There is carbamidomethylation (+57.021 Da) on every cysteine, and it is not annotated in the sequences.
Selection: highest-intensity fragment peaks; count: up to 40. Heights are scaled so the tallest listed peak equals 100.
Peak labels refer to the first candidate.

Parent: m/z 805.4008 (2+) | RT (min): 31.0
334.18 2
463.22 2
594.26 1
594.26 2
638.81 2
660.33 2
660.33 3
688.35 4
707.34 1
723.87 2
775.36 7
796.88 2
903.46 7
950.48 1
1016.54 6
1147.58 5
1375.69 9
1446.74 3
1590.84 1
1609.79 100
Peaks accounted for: b3 334.18; b4 463.22; b5 594.26; y10 2+ 638.81; y5 660.33; y11 2+ 688.35; b6 707.34; y12 2+ 723.87; y6 775.36; p-NH3 2+ 796.88; y7 903.46; b8 950.48; y8 1016.54; y9 1147.58; y11 1375.69; y12 1446.74; p 1609.79
ID: YAVEMLKDQEQ(deam)VR
Posterior probability: 0.50
Alternative assignments: YAVEMLKDQ(deam)EQVR (confidence 0.45)
Same sequence; the site is what is uncertain.
Protein's organism: Chryseobacterium nematophagum
Measured neutral mass: 1608.787 Da

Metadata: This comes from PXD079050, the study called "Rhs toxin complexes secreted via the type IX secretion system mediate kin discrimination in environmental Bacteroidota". Derived from Chryseobacterium nematophagum. Experimental condition: material: culture supernatant (secreted proteins); time: overnight culture; extract: TCA precipitation. The protein sample was treated with trypsin for digestion. Mass spectrometer used: timsTOF HT.